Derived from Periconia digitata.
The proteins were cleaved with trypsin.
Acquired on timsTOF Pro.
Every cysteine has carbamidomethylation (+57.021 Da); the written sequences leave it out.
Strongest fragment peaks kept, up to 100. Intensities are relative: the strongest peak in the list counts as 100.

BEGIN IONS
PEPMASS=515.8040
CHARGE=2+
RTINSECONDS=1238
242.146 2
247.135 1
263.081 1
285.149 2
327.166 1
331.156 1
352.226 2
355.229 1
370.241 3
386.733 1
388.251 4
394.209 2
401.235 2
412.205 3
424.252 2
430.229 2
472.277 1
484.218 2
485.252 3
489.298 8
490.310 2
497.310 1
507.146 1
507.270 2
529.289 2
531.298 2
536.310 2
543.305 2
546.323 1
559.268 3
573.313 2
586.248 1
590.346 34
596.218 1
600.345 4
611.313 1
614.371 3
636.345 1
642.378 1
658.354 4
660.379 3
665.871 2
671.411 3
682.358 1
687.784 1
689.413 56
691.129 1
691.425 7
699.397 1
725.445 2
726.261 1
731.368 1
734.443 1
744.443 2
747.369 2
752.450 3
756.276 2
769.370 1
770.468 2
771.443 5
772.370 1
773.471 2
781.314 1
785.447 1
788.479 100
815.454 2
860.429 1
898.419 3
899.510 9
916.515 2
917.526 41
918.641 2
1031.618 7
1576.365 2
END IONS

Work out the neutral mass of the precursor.
Mass (neutral) 1029.593 Da, computed as (m/z − 1.00728) × 2.

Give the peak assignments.
788.479 = y7, 689.413 = y6, 917.526 = y8, 590.346 = y5, 899.510 = y8-H2O, 489.298 = y4, 388.251 = y3, 370.241 = y3-H2O, 430.229 = internal VTTQ, 770.468 = y7-H2O, 242.146 = internal QL, 573.313 = y5-NH3, 401.235 = internal VVTT, 472.277 = y4-NH3, 331.156 = internal TTQ

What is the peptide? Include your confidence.
* IEVVTTQLK (prob. 99%)

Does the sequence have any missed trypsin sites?
No site was missed.

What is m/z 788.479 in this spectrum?
The peak at m/z 788.479 belongs to y7, i.e. the last 7 residues (VVTTQLK), charge 1+.

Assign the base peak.
The identity of the m/z 788.479 peak is y7: the last 7 residues (VVTTQLK), charge 1+.